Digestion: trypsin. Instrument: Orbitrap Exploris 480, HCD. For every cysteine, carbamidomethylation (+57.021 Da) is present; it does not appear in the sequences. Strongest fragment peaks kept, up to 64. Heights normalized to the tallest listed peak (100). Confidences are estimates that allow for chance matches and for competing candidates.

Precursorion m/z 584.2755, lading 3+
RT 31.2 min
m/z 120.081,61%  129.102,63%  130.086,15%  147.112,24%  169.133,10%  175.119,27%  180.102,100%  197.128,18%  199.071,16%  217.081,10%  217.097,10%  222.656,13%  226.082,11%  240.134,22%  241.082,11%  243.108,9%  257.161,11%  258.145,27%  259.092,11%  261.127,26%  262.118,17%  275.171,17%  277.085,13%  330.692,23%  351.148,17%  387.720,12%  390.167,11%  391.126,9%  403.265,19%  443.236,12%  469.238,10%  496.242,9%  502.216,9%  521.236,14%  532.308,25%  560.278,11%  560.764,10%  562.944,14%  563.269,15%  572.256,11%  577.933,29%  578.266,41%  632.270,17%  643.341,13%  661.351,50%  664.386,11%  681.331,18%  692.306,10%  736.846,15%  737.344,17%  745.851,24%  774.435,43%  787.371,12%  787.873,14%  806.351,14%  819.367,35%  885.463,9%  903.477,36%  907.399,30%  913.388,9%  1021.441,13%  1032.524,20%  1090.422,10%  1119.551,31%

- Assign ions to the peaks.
  147.11 → y(1) +K
275.17 → y(2) +Q
403.27 → y(3) +K
532.31 → y(4) +E
661.35 → y(5) +E
774.44 → y(6) +L
387.72 → y(6)^2
903.48 → y(7) +E
1032.52 → y(8) +E
1119.55 → y(9) +S
560.28 → y(9)^2
681.33 → y(11)^2 +NQ
745.85 → y(12)^2 +E
819.37 → y(13)^2 +M(ox)
261.13 → b(2) +IM(ox)
390.17 → b(3) +E
632.27 → b(5) +NQ
129.10 → y(1)-H2O
130.09 → y(1)-NH3
257.16 → y(2)-H2O
258.15 → y(2)-NH3
643.34 → y(5)-H2O
885.46 → y(7)-H2O
443.24 → y(7)-H2O^2
736.85 → y(12)-H2O^2
737.34 → y(12)-NH3^2
787.37 → y(13)-CH4SO^2
197.13 → b(2)-CH4SO
913.39 → b(8)-CH4SO
562.94 → p-CH4SO^3
578.27 → p-H2O^3
199.07 → internal SE-H2O
217.08 → internal SE
241.08 → internal EE-H2O
243.11 → internal NQ
259.09 → internal EE
277.09 → internal M(ox)E
391.13 → internal M(ox)EN
787.87 → y(13)-CH4SO^2 isotope

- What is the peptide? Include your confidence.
  IM(ox)ENQSEELEEKQK (confidence 0.99)

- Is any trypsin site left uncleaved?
  1 found, after K12.

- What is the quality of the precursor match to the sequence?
  Theoretical m/z = 584.2770, thus error = -2.5 ppm.